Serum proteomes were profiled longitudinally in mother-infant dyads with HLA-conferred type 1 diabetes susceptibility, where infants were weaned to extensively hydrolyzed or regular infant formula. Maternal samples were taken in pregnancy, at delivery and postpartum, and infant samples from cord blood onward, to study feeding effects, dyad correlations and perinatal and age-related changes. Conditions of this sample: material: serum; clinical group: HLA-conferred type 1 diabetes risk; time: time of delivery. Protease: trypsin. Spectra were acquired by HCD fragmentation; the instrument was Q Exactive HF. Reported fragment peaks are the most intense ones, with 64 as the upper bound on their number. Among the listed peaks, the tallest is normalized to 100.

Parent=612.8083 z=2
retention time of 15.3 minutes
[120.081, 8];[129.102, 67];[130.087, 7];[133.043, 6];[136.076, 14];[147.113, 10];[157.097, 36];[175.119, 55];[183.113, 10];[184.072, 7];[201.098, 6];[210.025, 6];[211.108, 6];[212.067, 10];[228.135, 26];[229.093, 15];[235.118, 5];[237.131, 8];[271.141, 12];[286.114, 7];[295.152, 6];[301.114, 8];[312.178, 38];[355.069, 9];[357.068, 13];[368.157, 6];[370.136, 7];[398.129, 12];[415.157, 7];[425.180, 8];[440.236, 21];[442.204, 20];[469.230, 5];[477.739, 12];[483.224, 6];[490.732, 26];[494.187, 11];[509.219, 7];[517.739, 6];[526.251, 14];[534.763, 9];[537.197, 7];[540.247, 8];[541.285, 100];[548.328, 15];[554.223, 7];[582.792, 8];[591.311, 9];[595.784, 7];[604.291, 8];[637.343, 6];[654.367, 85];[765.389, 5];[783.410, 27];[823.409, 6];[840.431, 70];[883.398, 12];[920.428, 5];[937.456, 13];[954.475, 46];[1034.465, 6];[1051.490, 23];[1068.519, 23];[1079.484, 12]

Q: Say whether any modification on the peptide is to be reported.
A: Yes. Present: carbamylation on the N-terminus.

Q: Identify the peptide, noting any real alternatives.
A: (carb)-LNNGEITQHR
Confidence in the match: 90%

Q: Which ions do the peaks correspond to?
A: 175.119 = y1, 312.178 = y2, 440.236 = y3, 541.285 = y4, 654.367 = y5, 783.410 = y6, 840.431 = y7, 954.475 = y8, 477.739 = y8++, 1068.519 = y9, 534.763 = y9++, 157.097 = b1, 271.141 = b2, 442.204 = b4, 295.152 = y2-NH3, 637.343 = y5-NH3, 823.409 = y7-NH3, 937.456 = y8-NH3, 469.230 = y8-NH3++, 1051.490 = y9-NH3, 526.251 = y9-NH3++, 368.157 = b3-NH3, 425.180 = b4-NH3, 554.223 = b5-NH3, 129.102 = a1, 604.291 = p-NH3++, 201.098 = internal NN-CO, 229.093 = internal NN, 286.114 = internal NNG, 301.114 = internal NGE, 415.157 = internal NNGE

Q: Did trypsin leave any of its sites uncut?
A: Zero.

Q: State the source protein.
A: C4b-binding protein alpha chain (C4BPA, P04003), residues 370 to 379.

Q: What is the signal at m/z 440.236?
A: At m/z 440.236: y3, corresponding to the last 3 residues (QHR), charge 1+.